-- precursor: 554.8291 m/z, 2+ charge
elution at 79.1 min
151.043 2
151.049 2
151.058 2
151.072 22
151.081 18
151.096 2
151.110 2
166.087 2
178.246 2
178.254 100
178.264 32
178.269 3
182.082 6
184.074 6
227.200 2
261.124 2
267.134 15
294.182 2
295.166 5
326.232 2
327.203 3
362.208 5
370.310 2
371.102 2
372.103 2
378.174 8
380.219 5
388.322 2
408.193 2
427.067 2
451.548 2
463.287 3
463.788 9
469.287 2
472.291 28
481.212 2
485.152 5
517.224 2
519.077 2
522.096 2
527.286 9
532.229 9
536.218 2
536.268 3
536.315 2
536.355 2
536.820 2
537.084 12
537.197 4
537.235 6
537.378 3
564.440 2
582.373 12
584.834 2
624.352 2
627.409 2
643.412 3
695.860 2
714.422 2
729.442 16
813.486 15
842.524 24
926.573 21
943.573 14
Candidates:
1. ARIQIFLTF (confidence 99%)
Chemical formula: C54H85N13O12
Theoretical neutral mass: 1107.6441 Da
Precursor mass error: -0.4 ppm
Cleavages seen: 5 of 8
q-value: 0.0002
Source protein: Cystine/glutamate transporter (SLC7A11, Q9UPY5)
Protein's organism: Homo sapiens
Order taken from the database: A1-Q4
Peak assignments: y1 166.087 | y2 267.134 | y3-H2O 362.208 | y3 380.219 | b8-H2O²⁺ 463.287 | b4 469.287 | b8²⁺ 472.291 | y4 527.286 | b5 582.373 | b6 729.442 | b7 842.524 | b8 943.573

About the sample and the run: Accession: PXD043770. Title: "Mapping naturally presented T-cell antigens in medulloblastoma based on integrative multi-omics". The sample originates from Homo sapiens. Take into account that no protease digestion was applied to these peptides. Acquisition details: instrument Orbitrap Fusion Lumos, fragmentation CID.